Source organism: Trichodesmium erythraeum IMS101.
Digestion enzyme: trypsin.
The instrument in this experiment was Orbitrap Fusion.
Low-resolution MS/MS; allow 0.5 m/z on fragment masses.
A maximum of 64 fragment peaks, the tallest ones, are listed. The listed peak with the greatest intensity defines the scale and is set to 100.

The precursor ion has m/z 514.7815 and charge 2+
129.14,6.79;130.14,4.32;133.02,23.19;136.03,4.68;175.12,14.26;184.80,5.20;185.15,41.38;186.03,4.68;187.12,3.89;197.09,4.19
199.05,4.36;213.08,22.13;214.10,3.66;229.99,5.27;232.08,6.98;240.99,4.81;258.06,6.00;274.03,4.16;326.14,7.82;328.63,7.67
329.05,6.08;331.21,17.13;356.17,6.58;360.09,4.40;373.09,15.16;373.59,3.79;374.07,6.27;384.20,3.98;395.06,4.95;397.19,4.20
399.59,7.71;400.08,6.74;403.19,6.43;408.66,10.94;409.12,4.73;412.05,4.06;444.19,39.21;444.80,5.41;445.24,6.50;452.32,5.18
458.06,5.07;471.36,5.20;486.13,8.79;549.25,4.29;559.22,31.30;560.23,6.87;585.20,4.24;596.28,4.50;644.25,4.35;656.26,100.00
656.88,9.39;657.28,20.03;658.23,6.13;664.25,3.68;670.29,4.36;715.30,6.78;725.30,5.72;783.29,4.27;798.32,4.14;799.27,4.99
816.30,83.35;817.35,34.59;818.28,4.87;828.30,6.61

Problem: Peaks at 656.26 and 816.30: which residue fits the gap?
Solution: The observed gap, 160.04, agrees with the residue mass of cysteine (C) with carbamidomethylation, 160.03.

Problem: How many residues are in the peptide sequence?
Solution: The peptide is 9 residues long.

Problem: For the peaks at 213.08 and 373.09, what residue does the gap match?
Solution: The gap equals 160.01 and corresponds to cysteine (C) with carbamidomethylation, which has a residue mass of 160.03.

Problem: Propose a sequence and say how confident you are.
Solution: {"VIC(cam)PDIVGR": "99%"}

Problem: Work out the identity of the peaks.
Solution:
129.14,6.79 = ?;130.14,4.32 = ?;133.02,23.19 = ?;136.03,4.68 = ?;175.12,14.26 = y1;184.80,5.20 = ?;185.15,41.38 = a2;186.03,4.68 = ?;187.12,3.89 = ?;197.09,4.19 = ?
199.05,4.36 = ?;213.08,22.13 = b2;214.10,3.66 = ?;229.99,5.27 = ?;232.08,6.98 = y2;240.99,4.81 = ?;258.06,6.00 = ?;274.03,4.16 = ?;326.14,7.82 = ?;328.63,7.67 = ?
329.05,6.08 = ?;331.21,17.13 = y3;356.17,6.58 = ?;360.09,4.40 = ?;373.09,15.16 = b3;373.59,3.79 = ?;374.07,6.27 = ?;384.20,3.98 = ?;395.06,4.95 = ?;397.19,4.20 = ?
399.59,7.71 = ?;400.08,6.74 = ?;403.19,6.43 = ?;408.66,10.94 = y7^2+;409.12,4.73 = ?;412.05,4.06 = ?;444.19,39.21 = y4;444.80,5.41 = ?;445.24,6.50 = ?;452.32,5.18 = ?
458.06,5.07 = ?;471.36,5.20 = ?;486.13,8.79 = ?;549.25,4.29 = ?;559.22,31.30 = y5;560.23,6.87 = y5 iso1;585.20,4.24 = b5;596.28,4.50 = ?;644.25,4.35 = ?;656.26,100.00 = y6
656.88,9.39 = ?;657.28,20.03 = ?;658.23,6.13 = ?;664.25,3.68 = ?;670.29,4.36 = a6;715.30,6.78 = ?;725.30,5.72 = ?;783.29,4.27 = ?;798.32,4.14 = y7-H2O;799.27,4.99 = y7-NH3
816.30,83.35 = y7;817.35,34.59 = y7 iso1;818.28,4.87 = ?;828.30,6.61 = ?

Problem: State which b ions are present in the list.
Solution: b2, b3 and b5.

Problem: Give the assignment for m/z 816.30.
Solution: Peak at m/z 816.30, assigned y7: the last 7 residues (CPDIVGR), charge 1+.

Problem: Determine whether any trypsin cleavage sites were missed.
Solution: No, none.

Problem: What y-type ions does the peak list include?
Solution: y1, y2, y3, y4, y5, y6 and y7.